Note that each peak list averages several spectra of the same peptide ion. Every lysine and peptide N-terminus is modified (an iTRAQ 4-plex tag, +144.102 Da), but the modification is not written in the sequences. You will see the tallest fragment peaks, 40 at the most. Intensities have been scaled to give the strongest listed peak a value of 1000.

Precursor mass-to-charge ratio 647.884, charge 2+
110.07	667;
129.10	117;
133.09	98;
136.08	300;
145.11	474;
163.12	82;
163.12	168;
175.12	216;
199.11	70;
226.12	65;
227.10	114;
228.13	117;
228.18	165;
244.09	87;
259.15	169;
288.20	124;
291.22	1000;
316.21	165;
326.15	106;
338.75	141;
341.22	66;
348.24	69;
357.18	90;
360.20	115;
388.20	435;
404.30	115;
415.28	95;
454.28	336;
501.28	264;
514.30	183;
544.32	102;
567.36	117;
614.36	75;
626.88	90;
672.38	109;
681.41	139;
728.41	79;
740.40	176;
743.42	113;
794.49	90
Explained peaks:
* 291.22 = y1
* 454.28 = y2
* 567.36 = y3
* 681.41 = y4
* 794.49 = y5
* 259.15 = b1
* 388.20 = b2
* 501.28 = b3
* 614.36 = b4
* 728.41 = b5
* 360.20 = a2
* 228.13 = int(IN)
* 341.22 = int(IIN)
* 136.08 = immonium Y
* 145.11 = tag ion
Proposed peptide: NEIINLYK (confidence 99%)
PTMs: only the fixed ones | Intensity explained: 52% | Order taken from the database: none

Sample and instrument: Taxon: Plasmodium falciparum. MS/MS fragmentation: HCD.